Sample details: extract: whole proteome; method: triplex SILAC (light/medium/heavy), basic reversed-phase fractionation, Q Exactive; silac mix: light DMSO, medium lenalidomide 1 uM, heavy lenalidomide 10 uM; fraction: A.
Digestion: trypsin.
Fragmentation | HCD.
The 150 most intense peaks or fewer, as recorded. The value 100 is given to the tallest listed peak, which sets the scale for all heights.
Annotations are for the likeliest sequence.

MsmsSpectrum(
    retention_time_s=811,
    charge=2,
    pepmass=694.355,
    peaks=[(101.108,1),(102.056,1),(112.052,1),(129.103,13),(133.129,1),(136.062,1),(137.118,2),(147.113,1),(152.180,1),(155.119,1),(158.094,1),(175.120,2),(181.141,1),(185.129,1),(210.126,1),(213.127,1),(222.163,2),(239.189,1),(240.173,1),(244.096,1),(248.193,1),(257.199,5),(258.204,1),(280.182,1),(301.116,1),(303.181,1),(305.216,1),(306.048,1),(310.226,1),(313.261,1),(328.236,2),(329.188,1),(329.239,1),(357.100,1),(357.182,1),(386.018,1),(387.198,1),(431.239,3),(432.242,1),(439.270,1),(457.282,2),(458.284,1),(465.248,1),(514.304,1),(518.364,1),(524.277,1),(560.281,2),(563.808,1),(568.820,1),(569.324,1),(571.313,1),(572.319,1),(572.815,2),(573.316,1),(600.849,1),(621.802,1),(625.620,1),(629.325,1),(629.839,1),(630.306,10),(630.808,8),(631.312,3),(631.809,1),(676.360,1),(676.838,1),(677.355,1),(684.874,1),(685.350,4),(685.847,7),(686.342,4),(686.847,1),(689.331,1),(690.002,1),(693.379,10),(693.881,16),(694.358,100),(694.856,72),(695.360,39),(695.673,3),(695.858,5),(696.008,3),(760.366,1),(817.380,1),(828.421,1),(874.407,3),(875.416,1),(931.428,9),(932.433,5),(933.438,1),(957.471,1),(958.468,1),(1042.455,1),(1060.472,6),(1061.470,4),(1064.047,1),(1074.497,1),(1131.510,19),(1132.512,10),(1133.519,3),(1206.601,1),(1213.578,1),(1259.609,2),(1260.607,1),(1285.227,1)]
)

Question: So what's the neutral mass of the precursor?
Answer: Taking the proton mass 1.00728 off the m/z and then multiplying by 2 gives 1386.695 Da.

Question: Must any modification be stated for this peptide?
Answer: No.

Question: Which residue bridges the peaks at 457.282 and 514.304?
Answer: The difference is 57.022, which corresponds to glycine (G), residue mass 57.021.

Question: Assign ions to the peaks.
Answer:
  175.120 y1 +R
  303.181 y3 +GA
  431.239 y5 +GA
  560.281 y6 +E
  689.331 y7 +E
  760.366 y8 +A
  817.380 y9 +G
  874.407 y10 +G
  931.428 y11 +G
  1060.472 y12 +E
  1131.510 y13 +A
  1259.609 y14 +K
  630.306 y14++
  257.199 b2 +KK
  328.236 b3 +A
  457.282 b4 +E
  514.304 b5 +G
  828.421 b9
  957.471 b10 +E
  1213.578 b14
  158.094 y1-NH3
  1042.455 y12-H2O
  621.802 y14-NH3++
  239.189 b2-H2O
  240.173 b2-NH3
  310.226 b3-H2O
  439.270 b4-H2O
  101.108 a1
  685.350 p-H2O++
  685.847 p-NH3++
  694.358 p++
  244.096 internal EGG
  301.116 internal EGGG
  102.056 imm(E)
  258.204 b2 isotope
  329.239 b3 isotope
  432.242 y5 isotope
  458.284 b4 isotope
  630.808 y14++ isotope
  631.312 y14++ 2nd isotope
  631.809 y14++ 3rd isotope
  686.342 p-NH3++ isotope
  686.847 p-NH3++ 2nd isotope
  694.856 p++ isotope
  695.360 p++ 2nd isotope
  695.858 p++ 3rd isotope
  875.416 y10 isotope
  932.433 y11 isotope
  933.438 y11 2nd isotope
  958.468 b10 isotope
  1061.470 y12 isotope
  1132.512 y13 isotope
  1133.519 y13 2nd isotope
  1260.607 y14 isotope

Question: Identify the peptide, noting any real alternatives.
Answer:
  KKAEGGGAEEGAGAR - firm

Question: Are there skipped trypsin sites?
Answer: Missed cleavage count: 2; located after K1 and K2.

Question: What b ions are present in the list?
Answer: b2, b3, b4, b5, b9, b10 and b14.

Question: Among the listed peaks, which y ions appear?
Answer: y1, y3, y5, y6, y7, y8, y9, y10, y11, y12, y13 and y14.

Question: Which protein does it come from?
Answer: Cleavage and polyadenylation specificity factor subunit 1 (CPSF1, Q10570), residues 911 to 925.